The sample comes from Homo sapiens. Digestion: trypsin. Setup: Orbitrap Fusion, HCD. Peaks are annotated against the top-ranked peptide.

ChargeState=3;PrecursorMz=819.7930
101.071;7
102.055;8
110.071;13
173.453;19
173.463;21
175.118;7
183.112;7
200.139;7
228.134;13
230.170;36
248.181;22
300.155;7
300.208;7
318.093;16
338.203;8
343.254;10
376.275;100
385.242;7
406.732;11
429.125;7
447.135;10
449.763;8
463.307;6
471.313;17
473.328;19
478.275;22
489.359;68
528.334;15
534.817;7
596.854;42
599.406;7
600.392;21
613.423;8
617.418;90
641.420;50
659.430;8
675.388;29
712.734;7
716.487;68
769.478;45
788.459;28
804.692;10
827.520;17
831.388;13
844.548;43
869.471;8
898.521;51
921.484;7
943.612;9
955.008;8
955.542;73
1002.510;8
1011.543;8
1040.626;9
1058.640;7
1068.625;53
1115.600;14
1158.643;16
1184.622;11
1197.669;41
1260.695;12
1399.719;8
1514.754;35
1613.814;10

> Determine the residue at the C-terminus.
Lysine, written K.

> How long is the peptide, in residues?
Number of residues: 18.

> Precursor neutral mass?
The value is 2456.357 Da, the product of (m/z − 1.00728) and 3.

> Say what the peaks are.
  376.275 y1+
  489.359 y2+
  617.418 y3+
  716.487 y4+
  844.548 y5+
  943.612 y6+
  1058.640 y7+
  1260.695 y9+
  343.254 b1+
  471.313 b2+
  528.334 b3+
  641.420 b4+
  769.478 b5+
  898.521 b6+
  955.542 b7+
  1068.625 b8+
  1197.669 b9+
  1399.719 b11+
  1514.754 b12+
  1613.814 b13+
  599.406 y3-H2O+
  600.392 y3-NH3+
  827.520 y5-NH3+
  1040.626 y7-H2O+
  613.423 a4+
  200.139 int. VQ-CO
  228.134 int. VQ
  300.155 int. EGL
  318.093 int. SDD
  447.135 int. ESDD
  101.071 Q immonium
  102.055 E immonium
  230.170 whole tag

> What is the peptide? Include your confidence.
  [+229.1629]-LQGLQEGLESDDVQVQIK[+229.1629]	almost certain, 99%

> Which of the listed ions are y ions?
y1, y2, y3, y4, y5, y6, y7 and y9.